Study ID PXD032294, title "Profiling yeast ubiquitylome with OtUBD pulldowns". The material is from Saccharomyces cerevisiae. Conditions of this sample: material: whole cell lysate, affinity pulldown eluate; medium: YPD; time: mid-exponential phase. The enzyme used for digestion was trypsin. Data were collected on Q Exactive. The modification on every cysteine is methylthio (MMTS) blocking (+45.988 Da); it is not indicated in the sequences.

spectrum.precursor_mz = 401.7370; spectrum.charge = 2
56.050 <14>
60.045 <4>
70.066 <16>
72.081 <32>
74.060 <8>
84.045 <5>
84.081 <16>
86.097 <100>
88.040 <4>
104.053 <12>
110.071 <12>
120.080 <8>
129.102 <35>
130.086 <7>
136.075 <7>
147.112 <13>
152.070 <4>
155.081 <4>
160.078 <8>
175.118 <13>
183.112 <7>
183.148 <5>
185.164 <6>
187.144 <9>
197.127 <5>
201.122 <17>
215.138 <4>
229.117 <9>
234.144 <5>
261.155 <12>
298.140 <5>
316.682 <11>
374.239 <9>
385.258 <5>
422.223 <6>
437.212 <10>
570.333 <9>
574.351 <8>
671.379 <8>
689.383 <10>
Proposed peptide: LDTVINK 95%
Calculated mass: 801.4596 Da
Precursor mass error: -0.2 ppm
Bonds covered: 5 of 6
Order taken from the database: T3-V4
Ions assigned:
- 72.081: V immonium
- 74.060: T immonium
- 84.081: K-NH3 immonium
- 86.097: L/I immonium
- 88.040: D immonium
- 129.102: y1-H2O+
- 130.086: y1-NH3+
- 147.112: y1+
- 201.122: a2+
- 229.117: b2+
- 261.155: y2+
- 374.239: y3+
- 574.351: y5+
- 689.383: y6+